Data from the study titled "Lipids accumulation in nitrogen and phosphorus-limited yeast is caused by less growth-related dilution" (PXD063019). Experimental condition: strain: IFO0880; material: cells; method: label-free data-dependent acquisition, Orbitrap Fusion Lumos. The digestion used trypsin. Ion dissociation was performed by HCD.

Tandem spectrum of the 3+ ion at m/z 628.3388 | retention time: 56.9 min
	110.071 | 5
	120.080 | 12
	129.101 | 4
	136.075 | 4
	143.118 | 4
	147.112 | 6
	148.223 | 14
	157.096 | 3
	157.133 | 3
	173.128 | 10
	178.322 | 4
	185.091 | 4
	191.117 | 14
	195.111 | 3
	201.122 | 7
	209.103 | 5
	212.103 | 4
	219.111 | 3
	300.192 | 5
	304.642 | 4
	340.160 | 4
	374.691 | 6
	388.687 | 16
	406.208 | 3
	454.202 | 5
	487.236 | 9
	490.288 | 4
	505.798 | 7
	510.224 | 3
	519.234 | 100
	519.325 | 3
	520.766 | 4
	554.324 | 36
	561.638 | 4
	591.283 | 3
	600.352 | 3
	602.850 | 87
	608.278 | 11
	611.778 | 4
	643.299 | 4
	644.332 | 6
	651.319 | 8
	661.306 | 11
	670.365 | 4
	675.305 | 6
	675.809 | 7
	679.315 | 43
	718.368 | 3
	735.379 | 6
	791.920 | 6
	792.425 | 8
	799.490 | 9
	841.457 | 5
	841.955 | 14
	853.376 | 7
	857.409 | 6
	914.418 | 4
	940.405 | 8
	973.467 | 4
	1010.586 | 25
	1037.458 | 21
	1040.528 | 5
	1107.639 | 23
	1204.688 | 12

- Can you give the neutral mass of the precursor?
  1881.995 Da, from (m/z − 1.00728) × 3.

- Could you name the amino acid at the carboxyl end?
  Lysine (K)

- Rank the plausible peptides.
  * HAGSTPGAPPPNPLVTLEK (99%)

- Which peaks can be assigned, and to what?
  {"imm H": 110.071, "y(1)-H2O": 129.101, "y(1)": 147.112, "int VT-CO": 173.128, "int PP": 195.111, "int VT": 201.122, "b(2)": 209.103, "int PN": 212.103, "b(7)^2+": 304.642, "b(8)^2+": 340.160, "b(9)^2+": 388.687, "int PPPN": 406.208, "b(5)": 454.202, "y(4)": 490.288, "y(9)^2+": 505.798, "y(10)^2+": 554.324, "b(13)^2+": 591.283, "y(11)^2+": 602.850, "b(7)": 608.278, "a(8)": 651.319, "b(8)-H2O": 661.306, "b(8)": 679.315, "y(7)": 799.490, "y(9)": 1010.586, "y(10)": 1107.639, "y(11)": 1204.688}